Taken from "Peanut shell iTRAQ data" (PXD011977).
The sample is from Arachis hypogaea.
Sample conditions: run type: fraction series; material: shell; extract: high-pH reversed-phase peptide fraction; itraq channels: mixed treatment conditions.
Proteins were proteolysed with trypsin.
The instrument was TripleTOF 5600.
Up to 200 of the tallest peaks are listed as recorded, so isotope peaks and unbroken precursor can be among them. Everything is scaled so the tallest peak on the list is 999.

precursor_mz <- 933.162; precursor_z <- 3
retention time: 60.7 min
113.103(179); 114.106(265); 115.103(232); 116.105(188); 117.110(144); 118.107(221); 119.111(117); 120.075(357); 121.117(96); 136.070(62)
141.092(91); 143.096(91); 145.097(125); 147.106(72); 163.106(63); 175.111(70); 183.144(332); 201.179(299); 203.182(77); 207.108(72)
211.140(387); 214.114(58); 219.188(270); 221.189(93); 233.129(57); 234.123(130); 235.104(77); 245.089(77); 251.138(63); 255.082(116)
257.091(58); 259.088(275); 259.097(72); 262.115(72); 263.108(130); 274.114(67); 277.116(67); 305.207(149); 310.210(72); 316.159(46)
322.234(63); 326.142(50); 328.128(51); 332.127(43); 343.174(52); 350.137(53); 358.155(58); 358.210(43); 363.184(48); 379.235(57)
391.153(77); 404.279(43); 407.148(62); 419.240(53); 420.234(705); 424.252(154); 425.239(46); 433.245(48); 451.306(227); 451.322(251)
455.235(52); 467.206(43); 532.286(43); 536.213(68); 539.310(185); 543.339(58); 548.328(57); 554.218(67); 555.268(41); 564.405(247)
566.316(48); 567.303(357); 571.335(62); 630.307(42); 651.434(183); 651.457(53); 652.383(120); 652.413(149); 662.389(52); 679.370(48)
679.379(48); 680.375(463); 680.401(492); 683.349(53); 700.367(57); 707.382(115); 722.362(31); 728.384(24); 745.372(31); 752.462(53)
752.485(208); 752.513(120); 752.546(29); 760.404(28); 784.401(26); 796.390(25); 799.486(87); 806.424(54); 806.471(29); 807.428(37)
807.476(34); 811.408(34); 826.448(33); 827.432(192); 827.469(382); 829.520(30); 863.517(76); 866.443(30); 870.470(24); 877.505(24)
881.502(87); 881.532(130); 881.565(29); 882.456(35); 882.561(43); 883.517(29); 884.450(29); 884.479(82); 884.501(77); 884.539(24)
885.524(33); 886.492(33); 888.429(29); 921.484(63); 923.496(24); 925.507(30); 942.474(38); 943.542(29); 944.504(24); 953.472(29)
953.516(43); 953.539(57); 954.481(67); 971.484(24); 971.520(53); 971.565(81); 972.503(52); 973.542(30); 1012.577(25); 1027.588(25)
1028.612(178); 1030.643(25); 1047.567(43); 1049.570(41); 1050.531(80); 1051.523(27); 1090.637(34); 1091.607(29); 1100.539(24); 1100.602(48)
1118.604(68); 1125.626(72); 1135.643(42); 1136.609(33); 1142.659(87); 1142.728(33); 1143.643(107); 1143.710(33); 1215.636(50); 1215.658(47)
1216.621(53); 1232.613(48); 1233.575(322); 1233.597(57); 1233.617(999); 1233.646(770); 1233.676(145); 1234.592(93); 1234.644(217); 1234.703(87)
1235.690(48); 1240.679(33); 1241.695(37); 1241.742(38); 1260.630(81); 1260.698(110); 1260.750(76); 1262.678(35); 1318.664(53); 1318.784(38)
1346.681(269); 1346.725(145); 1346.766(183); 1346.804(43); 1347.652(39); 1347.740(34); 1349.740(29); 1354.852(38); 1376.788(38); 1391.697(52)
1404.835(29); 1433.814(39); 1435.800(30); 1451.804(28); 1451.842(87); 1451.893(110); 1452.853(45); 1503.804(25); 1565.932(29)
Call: [iTRAQ8plex]-DFLFGSFDIPLVNFETSLK[iTRAQ8plex], near certain
Mods: an iTRAQ 8-plex tag on the N-terminus and an iTRAQ 8-plex tag on K19
Molecular formula: C119[13C]14H201N27[15N]2O36
Calculated monoisotopic mass: 2796.5199 Da
Intensity explained: 36%
Precursor neutral mass: 2796.464 Da
Peak labels:
mz,ion
113.103,tag reporter
114.106,tag reporter
115.103,tag reporter
116.105,tag reporter
117.110,tag reporter
118.107,tag reporter
119.111,tag reporter
121.117,tag reporter
332.127,SFD-H2O internal
350.137,SFD internal
420.234,b1
451.322,y1
539.310,a2
564.405,y2
567.303,b2
651.434,y3
652.413,a3
662.389,b3-H2O
680.401,b3
700.367,PLVNFE internal
752.485,y4
827.469,b4
863.517,y5-H2O
881.532,y5
884.479,b5
953.516,b6-H2O
971.520,b6
1028.612,y6
1118.604,b7
1125.626,y7-NH3
1142.659,y7
1233.617,b8
1241.695,y8
1346.681,b9
1433.814,y10-H2O
1451.842,y10
1452.853,y10 M+1